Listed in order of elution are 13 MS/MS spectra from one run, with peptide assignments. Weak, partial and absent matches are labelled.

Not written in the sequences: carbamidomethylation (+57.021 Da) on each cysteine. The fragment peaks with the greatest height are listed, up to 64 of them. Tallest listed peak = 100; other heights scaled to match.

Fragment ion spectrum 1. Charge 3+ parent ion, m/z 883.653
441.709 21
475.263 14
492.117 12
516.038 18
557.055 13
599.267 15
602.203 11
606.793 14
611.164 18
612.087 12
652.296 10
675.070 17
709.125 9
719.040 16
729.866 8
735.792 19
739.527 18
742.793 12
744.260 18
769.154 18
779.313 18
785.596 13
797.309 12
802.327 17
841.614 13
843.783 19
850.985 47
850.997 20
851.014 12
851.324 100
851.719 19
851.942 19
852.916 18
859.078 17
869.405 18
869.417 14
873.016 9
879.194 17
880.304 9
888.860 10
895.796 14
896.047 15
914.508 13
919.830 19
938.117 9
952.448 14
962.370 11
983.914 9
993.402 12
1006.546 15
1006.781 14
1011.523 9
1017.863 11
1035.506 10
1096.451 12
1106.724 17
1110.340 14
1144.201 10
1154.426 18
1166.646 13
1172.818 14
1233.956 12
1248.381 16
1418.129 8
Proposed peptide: NEEDEGHS(+79.97)NSS(+79.97)PRHS(+79.97)EAATAQR
Posterior probability: 55%
Close rivals: NEEDEGHSNS(+79.97)S(+79.97)PRHS(+79.97)EAATAQR [25%]
The fragments leave the site open.
Matched peaks, assuming the first: 475.263 (y4), 652.296 (y11++), 735.792 (y12++), 779.313 (y13++), 850.997 (p-H3PO4+++), 880.304 (b8-H3PO4), 919.830 (y15++), 952.448 (y9-H3PO4), 1154.426 (y20-H3PO4++), 1248.381 (b11-H3PO4)

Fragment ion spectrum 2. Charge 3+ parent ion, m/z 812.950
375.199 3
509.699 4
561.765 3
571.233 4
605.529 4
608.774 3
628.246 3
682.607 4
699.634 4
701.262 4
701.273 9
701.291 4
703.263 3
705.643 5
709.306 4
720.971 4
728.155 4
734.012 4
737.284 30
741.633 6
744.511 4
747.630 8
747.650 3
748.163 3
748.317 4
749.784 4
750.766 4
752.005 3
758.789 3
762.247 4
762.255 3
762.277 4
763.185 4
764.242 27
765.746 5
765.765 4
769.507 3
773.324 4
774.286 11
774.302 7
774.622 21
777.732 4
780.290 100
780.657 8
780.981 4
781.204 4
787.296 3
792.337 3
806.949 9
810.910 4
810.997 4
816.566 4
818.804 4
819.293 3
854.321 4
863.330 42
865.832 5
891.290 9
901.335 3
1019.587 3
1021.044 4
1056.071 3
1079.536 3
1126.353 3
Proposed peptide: unidentified

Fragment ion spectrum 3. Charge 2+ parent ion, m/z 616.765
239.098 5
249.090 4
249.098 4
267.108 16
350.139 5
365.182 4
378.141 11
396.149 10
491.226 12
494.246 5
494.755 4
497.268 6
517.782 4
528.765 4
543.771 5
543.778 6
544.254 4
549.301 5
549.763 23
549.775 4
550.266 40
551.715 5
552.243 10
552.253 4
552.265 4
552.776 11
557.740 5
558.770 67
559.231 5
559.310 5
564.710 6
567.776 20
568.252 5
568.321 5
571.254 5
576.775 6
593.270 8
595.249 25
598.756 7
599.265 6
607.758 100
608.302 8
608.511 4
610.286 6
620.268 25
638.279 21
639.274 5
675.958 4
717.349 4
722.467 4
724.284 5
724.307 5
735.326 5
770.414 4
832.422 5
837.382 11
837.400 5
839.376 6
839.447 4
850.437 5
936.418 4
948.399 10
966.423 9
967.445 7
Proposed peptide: EHELEPSS(+79.97)PK
Posterior probability: 65%
Close rivals: EHELEPS(+79.97)SPK [35%]
The fragments leave the site open.
Source protein: PHD finger protein 6 (PHF6, Q8IWS0)
Matched peaks, assuming the first: 249.098 (b2-H2O), 267.108 (b2), 378.141 (b3-H2O), 396.149 (b3), 491.226 (b4-H2O), 497.268 (y5-H3PO4), 552.243 (y9++), 567.776 (p-H3PO4++), 595.249 (y5), 607.758 (p-H2O++), 610.286 (a5), 620.268 (b5-H2O), 638.279 (b5), 724.284 (y6), 735.326 (b6), 837.382 (y7), 948.399 (y8-H2O), 966.423 (y8)

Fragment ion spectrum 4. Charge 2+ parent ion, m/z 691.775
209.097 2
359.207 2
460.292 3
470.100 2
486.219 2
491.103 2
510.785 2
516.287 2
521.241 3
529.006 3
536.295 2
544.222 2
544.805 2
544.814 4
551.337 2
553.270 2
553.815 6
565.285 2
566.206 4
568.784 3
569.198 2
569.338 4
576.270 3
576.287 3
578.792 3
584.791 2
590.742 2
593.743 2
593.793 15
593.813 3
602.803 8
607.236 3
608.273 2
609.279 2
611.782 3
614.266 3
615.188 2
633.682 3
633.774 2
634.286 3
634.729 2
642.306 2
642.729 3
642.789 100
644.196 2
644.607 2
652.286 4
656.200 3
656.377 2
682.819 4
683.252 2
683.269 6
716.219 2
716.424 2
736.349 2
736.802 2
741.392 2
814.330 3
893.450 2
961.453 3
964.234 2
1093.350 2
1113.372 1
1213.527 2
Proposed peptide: S(+79.97)RS(+79.97)RS(+79.97)PLSPR
Posterior probability: 65%
Close rivals: nothing close
Matched peaks: 359.207 (y3), 491.103 (b3), 551.337 (y5-H2O), 569.338 (y5), 608.273 (y9++), 642.789 (p-H3PO4++), 683.252 (p-NH3++), 716.219 (b5-H3PO4), 736.349 (y6), 961.453 (y8-H3PO4), 1093.350 (b8-H2O)

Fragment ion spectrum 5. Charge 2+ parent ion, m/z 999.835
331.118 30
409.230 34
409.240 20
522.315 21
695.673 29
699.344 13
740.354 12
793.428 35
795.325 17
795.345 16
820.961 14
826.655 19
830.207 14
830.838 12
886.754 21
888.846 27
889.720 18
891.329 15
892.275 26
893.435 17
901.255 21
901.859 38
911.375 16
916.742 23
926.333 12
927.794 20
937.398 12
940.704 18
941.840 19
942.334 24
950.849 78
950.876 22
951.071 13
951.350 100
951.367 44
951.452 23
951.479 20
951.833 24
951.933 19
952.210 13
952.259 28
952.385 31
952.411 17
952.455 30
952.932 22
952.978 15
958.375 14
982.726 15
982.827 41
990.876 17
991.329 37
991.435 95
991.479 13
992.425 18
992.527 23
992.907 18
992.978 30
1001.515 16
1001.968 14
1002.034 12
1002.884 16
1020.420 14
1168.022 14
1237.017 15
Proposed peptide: unassigned

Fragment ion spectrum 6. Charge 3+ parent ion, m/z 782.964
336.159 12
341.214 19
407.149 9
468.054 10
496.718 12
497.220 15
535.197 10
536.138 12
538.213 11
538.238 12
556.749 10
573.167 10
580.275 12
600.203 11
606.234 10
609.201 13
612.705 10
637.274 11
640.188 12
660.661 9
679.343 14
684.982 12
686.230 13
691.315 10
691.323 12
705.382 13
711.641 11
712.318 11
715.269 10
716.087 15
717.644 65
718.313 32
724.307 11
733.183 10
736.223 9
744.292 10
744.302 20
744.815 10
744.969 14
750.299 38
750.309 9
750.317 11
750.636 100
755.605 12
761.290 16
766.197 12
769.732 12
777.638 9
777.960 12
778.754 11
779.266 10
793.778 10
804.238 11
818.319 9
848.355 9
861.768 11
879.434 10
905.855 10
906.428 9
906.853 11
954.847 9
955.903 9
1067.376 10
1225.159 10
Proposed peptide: unidentified

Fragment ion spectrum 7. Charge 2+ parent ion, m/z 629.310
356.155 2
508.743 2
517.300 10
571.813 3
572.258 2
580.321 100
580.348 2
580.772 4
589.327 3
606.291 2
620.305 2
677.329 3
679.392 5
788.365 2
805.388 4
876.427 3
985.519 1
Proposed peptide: PRGAPTPS(+79.97)PAAR
Posterior probability: 45%
Close rivals: nothing close
Matched peaks: 572.258 (y11-NH3++), 580.321 (b6), 580.772 (y11++), 620.305 (p-H2O++), 985.519 (b11-H3PO4)

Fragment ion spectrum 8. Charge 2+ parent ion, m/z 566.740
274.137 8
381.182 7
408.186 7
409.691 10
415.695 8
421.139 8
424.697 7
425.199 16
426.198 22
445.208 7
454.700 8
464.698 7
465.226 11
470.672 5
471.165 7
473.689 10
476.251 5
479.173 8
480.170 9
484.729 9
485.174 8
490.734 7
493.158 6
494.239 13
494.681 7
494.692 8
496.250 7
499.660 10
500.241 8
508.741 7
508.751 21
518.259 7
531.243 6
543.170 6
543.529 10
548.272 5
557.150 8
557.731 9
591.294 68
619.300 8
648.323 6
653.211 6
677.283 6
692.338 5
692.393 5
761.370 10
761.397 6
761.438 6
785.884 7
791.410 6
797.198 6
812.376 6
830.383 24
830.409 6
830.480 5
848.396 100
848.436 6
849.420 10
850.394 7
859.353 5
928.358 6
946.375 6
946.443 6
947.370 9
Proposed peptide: SVSS(+79.97)TPTMSR
Posterior probability: 85%
Close rivals: SVSST(+79.97)PTMSR [10%]
The fragments leave the site open.
Share of listed intensity explained: 38% | Source protein: TATA element modulatory factor (TMF1, P82094) | Specificity: one end was not made by the enzyme
Matched peaks, assuming the first: 274.137 (b3), 381.182 (y7-H3PO4++), 424.697 (y8-H3PO4++), 473.689 (y8++), 494.239 (y4), 557.731 (p-H2O++), 591.294 (y5), 692.338 (y6), 761.370 (y7-H3PO4), 848.396 (y8-H3PO4), 859.353 (y7), 928.358 (y8-H2O), 946.375 (y8)

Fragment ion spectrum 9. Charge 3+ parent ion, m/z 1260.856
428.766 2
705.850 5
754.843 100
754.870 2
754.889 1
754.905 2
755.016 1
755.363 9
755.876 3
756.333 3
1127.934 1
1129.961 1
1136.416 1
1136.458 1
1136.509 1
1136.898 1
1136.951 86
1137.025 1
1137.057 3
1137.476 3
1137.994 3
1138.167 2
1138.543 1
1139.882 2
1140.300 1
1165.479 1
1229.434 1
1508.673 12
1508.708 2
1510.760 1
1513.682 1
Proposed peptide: unknown

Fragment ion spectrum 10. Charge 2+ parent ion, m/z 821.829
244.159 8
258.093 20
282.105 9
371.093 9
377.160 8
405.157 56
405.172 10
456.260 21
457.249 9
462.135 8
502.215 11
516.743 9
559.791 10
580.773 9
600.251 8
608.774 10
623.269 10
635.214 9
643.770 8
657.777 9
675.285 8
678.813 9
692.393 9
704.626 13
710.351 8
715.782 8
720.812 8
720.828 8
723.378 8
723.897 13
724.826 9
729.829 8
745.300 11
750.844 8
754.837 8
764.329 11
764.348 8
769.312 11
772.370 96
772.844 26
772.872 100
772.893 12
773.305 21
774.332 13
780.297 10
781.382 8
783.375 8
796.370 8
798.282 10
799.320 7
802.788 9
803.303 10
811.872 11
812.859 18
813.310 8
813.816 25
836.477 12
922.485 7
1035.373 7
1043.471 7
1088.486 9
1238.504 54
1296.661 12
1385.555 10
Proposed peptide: PCFPENESS(+79.97)PSSPK
Posterior probability: 30%
Close rivals: PCFPENESSPSS(+79.97)PK [20%]; PCFPENES(+79.97)SPSSPK [15%]; PCFPENESSPS(+79.97)SPK [5%]
The fragments leave the site open.
Matched peaks, assuming the first: 258.093 (b2), 377.160 (a3), 405.157 (b3), 502.215 (b4), 745.300 (b6), 769.312 (y7), 772.844 (p-H3PO4++), 773.305 (y13++), 813.310 (p-NH3++), 1043.471 (y10-H3PO4), 1238.504 (y11), 1385.555 (y12)

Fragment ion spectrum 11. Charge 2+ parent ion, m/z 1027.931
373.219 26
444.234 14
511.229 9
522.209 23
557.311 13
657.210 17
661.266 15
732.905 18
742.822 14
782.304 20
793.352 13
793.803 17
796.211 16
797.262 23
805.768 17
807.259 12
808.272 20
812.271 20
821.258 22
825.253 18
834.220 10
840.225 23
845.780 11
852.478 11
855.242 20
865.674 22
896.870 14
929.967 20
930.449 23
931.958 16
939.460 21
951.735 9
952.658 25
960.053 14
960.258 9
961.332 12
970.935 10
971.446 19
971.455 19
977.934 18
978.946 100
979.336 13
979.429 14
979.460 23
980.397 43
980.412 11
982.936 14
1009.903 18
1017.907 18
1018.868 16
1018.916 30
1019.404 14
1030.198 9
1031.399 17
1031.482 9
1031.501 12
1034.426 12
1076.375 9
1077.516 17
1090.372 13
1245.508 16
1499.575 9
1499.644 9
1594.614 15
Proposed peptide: not identified

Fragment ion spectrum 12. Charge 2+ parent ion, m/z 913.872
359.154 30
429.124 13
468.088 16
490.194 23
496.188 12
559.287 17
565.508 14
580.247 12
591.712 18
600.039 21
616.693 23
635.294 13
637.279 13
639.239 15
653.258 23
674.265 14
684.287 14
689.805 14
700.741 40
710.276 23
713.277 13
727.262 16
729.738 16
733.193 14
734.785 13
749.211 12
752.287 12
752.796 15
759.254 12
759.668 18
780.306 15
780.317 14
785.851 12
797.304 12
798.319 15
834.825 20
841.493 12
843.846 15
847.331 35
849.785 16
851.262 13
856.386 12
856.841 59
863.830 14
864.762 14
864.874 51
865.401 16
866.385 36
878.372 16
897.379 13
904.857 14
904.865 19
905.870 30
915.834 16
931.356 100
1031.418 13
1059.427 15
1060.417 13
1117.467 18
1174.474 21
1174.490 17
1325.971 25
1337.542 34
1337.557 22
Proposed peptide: SAAEMYGSVTEHPS(+79.97)PSP
Posterior probability: 50%
Close rivals: SAAEMYGSVTEHPSPS(+79.97)P [15%]
The fragments leave the site open.
Matched peaks, assuming the first: 359.154 (b4), 490.194 (b5), 653.258 (b6), 710.276 (b7), 734.785 (y13++), 785.851 (y15-H3PO4++), 797.304 (b8), 834.825 (y15++), 847.331 (b16-H2O++), 864.874 (p-H3PO4++), 878.372 (b9-H2O), 904.865 (p-H2O++), 931.356 (y8), 1117.467 (y10), 1174.474 (y11), 1337.542 (y12)

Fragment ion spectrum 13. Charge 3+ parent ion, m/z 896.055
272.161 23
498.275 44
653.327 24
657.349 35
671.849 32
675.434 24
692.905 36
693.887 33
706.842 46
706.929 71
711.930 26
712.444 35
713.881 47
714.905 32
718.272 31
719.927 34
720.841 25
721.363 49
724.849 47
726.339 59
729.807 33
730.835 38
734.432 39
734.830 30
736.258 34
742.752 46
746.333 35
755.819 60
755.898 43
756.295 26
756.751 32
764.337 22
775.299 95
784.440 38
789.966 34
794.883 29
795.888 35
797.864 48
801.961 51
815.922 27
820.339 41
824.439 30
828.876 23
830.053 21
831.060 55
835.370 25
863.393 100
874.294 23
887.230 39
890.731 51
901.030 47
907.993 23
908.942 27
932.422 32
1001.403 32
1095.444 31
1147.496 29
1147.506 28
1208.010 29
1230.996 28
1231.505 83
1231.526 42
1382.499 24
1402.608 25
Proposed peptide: KPS(+79.97)PSES(+79.97)PEPWKPFPAVS(+79.97)PEPR
Posterior probability: 70%
Close rivals: KPSPS(+79.97)ES(+79.97)PEPWKPFPAVS(+79.97)PEPR [15%]; KPS(+79.97)PS(+79.97)ESPEPWKPFPAVS(+79.97)PEPR [10%]
The fragments leave the site open.
Source protein: Chromosome alignment-maintaining phosphoprotein 1 (CHAMP1, Q96JM3)
Matched peaks, assuming the first: 498.275 (y4), 746.333 (y6-H2O), 755.819 (b12++), 764.337 (y6), 775.299 (b7-H3PO4), 828.876 (b14-H3PO4++), 835.370 (y7), 863.393 (p-H3PO4+++), 932.422 (y8), 1001.403 (b9-H3PO4), 1147.496 (y19++), 1208.010 (b20++), 1230.996 (y20++), 1382.499 (b11)

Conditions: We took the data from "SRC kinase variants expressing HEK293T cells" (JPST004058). Taxon: Homo sapiens. The sample: strain: HEK293T; material: cell lysate; extract: TiO2 phosphopeptide enrichment. Protein digestion was performed with trypsin.